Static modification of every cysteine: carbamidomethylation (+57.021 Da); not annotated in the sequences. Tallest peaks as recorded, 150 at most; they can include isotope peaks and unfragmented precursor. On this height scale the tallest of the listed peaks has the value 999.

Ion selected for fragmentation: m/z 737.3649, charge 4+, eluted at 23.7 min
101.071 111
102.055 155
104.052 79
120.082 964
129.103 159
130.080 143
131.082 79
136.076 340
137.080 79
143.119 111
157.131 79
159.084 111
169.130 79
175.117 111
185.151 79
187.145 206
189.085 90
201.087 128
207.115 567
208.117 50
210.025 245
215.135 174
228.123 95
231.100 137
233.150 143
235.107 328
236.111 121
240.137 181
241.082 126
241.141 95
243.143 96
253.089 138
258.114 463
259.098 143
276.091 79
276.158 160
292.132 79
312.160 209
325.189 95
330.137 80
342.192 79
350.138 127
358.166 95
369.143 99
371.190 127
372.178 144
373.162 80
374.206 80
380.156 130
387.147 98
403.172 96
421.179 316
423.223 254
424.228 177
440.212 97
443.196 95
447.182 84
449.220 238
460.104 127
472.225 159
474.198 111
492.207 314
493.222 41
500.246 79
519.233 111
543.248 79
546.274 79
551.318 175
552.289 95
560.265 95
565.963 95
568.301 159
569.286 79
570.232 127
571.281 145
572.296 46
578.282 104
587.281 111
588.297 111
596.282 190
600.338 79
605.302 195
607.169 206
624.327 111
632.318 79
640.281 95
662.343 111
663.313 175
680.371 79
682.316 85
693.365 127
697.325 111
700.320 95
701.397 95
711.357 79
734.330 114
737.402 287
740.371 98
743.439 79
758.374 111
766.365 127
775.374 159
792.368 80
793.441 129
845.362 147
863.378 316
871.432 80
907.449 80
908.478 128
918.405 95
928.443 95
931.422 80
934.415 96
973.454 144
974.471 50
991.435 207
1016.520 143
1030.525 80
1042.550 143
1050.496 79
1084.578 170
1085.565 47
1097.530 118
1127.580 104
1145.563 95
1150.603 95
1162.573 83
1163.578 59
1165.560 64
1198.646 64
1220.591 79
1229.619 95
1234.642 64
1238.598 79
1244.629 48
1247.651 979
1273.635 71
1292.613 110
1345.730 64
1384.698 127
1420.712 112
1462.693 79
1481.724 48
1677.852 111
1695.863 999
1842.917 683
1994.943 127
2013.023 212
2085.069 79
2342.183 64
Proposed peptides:
  AYGEAIEEAGIFPVDHPEIDIEKFEK 99%
PTMs: none
Calculated mass: 2945.4335 Da
Precursor mass error: -1.0 ppm
Matched intensity: 46%
Protein: Trigger factor (tig, A0A9X6WET9)
Organism: Bacillus thuringiensis
Observed mass: 2945.430 Da
Ions assigned: 276.158 is y2 | 423.223 is y3 | 551.318 is y4 | 680.371 is y5 | 793.441 is y6 | 908.478 is y7 | 1150.603 is y9 | 1247.651 is y10 | 624.327 is y10²⁺ | 1384.698 is y11 | 1695.863 is y14 | 565.963 is y14³⁺ | 1842.917 is y15 | 2013.023 is y17 | 1042.550 is y18²⁺ | 2342.183 is y20 | 235.107 is b2 | 292.132 is b3 | 421.179 is b4 | 492.207 is b5 | 605.302 is b6 | 734.330 is b7 | 863.378 is b8 | 934.415 is b9 | 991.435 is b10 | 129.103 is y1-H2O | 662.343 is y5-H2O | 1229.619 is y10-H2O | 1481.724 is y12-H2O | 1677.852 is y14-H2O | 1162.573 is y20-H2O²⁺ | 474.198 is b5-H2O | 587.281 is b6-H2O | 845.362 is b8-H2O | 207.115 is a2 | 201.087 is int. EA | 371.190 is int. GEAI | 372.178 is int. IEE | 568.301 is int. PEIDI | 102.055 is imm. E | 120.082 is imm. F | 136.076 is imm. Y | 137.080 is imm. Y iso1 | 208.117 is a2 iso1 | 236.111 is b2 iso1

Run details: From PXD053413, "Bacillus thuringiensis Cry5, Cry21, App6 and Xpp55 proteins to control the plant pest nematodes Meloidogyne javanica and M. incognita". This sample is of Bacillus thuringiensis origin. Proteins were digested with trypsin. The spectra were recorded on TripleTOF 6600.